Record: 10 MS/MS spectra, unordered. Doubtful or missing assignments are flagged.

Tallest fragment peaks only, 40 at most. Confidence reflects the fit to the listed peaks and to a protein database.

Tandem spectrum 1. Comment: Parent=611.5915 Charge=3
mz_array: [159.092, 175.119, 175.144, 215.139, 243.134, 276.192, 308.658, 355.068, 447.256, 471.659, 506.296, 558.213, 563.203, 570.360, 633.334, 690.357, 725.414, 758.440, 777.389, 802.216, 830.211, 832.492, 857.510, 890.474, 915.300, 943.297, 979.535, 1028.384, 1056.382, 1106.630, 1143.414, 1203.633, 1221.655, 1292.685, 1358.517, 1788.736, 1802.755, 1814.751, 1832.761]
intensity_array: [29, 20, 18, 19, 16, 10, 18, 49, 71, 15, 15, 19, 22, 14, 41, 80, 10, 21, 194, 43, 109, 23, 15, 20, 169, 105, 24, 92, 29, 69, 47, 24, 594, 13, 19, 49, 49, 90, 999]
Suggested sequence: unassigned
Measured neutral mass: 1831.753 Da

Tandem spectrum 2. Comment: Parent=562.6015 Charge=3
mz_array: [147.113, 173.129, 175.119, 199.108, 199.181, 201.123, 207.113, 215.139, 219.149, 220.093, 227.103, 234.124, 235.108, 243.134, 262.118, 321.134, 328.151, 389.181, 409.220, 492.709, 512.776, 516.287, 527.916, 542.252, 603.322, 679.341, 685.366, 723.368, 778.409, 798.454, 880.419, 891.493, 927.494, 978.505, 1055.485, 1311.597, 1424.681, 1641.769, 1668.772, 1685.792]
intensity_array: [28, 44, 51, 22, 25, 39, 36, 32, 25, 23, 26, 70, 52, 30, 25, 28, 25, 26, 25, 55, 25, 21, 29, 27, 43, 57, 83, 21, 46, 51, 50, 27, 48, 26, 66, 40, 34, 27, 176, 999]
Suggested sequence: unidentified
Measured neutral mass: 1684.783 Da

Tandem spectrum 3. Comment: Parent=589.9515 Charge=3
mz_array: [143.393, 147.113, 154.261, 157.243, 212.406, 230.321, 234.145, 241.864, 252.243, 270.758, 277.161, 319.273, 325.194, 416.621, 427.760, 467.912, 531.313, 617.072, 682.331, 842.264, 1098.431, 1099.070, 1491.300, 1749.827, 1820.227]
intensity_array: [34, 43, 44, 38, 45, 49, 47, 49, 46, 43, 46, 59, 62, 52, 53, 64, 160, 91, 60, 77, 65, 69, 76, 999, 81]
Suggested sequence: EEKEETPQHEPLSSK
How sure: 0.60
Runners-up: other, probability 0.40
Measured neutral mass: 1766.833 Da
Peak assignments:
y1: 147.113
y2: 234.145
y5: 531.313
y12-H2O 2+: 682.331

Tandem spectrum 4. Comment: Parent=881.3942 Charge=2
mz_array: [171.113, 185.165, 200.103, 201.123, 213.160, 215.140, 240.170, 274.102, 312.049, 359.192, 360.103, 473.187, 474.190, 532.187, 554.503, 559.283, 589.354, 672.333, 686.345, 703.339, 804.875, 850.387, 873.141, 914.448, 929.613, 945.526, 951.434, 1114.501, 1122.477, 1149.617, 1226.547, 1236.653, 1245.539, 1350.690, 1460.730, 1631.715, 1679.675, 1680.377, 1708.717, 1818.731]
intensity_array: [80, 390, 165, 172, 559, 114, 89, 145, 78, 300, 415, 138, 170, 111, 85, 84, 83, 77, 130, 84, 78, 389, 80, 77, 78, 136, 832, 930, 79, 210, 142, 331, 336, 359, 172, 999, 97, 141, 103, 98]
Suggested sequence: no peptide assigned
Measured neutral mass: 1760.774 Da

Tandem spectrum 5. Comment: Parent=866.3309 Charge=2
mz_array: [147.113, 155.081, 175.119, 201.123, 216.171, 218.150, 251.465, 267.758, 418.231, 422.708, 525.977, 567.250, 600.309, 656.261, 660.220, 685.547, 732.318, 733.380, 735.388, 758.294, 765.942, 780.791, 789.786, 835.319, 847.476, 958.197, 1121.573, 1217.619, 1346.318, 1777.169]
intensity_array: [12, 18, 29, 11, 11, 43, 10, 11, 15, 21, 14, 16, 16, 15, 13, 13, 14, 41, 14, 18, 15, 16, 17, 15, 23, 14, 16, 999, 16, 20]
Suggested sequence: unidentified
Measured neutral mass: 1730.647 Da

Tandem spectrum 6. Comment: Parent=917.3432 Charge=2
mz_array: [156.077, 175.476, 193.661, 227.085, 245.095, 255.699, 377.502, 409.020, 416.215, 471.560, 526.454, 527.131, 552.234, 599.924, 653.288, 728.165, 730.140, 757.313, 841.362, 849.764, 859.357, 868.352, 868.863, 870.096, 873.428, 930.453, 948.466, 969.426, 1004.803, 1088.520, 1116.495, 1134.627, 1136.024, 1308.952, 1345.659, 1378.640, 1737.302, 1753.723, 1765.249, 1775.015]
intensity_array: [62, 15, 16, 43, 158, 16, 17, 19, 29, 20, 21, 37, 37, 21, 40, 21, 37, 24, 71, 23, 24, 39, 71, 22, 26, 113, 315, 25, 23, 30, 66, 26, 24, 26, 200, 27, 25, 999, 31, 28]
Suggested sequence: no peptide assigned
Measured neutral mass: 1832.672 Da

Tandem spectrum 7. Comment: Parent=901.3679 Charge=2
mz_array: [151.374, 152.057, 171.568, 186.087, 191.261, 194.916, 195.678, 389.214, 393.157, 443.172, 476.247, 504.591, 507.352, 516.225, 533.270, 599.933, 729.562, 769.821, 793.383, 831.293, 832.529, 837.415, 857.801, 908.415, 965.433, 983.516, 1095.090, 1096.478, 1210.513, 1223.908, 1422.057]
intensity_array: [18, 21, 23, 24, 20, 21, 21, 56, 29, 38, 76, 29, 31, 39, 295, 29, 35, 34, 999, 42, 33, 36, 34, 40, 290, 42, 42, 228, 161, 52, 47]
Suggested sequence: MGGGGTMNMGDPYGSGGQK
How sure: 0.90
Runners-up: -
Calculated mass: 1800.7229 Da
Precursor mass error: -0.9 ppm
Matched intensity: 78%
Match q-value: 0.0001
Protein: Splicing factor, proline- and glutamine-rich (Sfpq, Q8VIJ6)
Measured neutral mass: 1800.721 Da
Peak assignments:
y4: 389.214
y5: 476.247
y6: 533.270
y8: 793.383
y9: 908.415
y10: 965.433
y11: 1096.478
y12: 1210.513
y16-H2O 2+: 769.821
b6-H2O: 443.172
internal-GQ: 186.087

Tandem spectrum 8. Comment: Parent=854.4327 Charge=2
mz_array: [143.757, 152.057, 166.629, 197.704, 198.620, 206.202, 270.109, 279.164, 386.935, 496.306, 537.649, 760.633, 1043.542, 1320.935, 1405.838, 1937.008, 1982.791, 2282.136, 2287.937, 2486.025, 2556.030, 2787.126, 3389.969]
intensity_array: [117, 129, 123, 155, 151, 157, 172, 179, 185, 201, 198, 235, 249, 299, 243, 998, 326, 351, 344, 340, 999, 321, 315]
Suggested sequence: unknown
Measured neutral mass: 1706.851 Da

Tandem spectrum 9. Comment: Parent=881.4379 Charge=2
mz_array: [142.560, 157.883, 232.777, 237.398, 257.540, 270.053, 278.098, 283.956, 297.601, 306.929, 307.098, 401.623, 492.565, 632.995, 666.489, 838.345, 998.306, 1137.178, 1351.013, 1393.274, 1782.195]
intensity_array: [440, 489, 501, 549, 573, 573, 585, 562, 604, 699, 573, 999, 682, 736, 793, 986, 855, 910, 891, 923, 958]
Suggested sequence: (pyro)-QGLLPLTFADPSDYNK
How sure: 0.30
Runners-up: other, probability 0.70
Measured neutral mass: 1760.861 Da
Peak assignments:
y7: 838.345

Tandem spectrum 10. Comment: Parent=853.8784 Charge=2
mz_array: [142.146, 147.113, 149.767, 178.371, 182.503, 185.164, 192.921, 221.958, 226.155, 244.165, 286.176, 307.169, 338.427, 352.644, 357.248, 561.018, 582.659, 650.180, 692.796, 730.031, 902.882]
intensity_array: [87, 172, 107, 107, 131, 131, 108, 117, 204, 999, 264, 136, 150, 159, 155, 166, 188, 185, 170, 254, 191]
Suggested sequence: no reliable match
Measured neutral mass: 1705.742 Da

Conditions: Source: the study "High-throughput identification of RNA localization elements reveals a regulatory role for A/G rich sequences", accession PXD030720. Origin (species): Mus musculus. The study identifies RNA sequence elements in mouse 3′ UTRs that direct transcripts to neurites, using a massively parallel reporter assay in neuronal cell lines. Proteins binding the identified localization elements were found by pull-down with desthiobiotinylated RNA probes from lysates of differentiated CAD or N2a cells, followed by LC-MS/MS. Cleavage enzyme: trypsin. Instrument used: Q Exactive HF. Fragment m/z values are singly charged equivalents where a charge could be assigned, and as recorded otherwise.